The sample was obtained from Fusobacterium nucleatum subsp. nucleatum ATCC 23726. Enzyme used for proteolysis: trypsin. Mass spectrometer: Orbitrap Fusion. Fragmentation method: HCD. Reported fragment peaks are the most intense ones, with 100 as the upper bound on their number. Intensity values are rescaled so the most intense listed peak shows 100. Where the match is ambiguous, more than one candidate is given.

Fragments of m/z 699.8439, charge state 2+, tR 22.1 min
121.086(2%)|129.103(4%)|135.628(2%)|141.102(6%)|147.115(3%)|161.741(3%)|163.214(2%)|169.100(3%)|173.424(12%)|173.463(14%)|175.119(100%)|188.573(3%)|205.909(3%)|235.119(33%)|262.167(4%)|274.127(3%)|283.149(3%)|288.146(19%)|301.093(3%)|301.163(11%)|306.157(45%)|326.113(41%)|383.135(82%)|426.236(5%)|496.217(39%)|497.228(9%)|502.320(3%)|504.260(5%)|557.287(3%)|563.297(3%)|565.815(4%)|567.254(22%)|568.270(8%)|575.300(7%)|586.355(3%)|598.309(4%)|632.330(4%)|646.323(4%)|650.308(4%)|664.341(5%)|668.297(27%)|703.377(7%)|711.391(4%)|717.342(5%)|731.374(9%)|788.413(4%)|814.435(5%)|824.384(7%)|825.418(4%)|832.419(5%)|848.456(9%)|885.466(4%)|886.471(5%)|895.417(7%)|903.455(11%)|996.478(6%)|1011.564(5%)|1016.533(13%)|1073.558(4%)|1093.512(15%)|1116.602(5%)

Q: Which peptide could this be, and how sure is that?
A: APHPTAGVTAIGC[+47.9847]R
How sure: strong

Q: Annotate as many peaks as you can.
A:
y1+	175.119
y3+	383.135
b3+	306.157
y2+	326.113
y4+	496.217
PH internal	235.119
y6+	668.297
y5+	567.254
b3-H2O+	288.146
y11+	1093.512
b11+	1016.533
b10+	903.455
b8+	731.374
y9+	895.417
y8+	824.384
b6+	575.300
a2+	141.102
y10+	996.478
b9+	832.419
b9-H2O+	814.435
b5+	504.260
PTAGV internal	426.236
b12+	1073.558
b10-H2O+	885.466
b6-H2O+	557.287
b2+	169.100

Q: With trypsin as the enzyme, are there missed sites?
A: The peptide contains none.

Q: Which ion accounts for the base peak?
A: At m/z 175.119: y1+, corresponding to the last residue (R), charge 1+.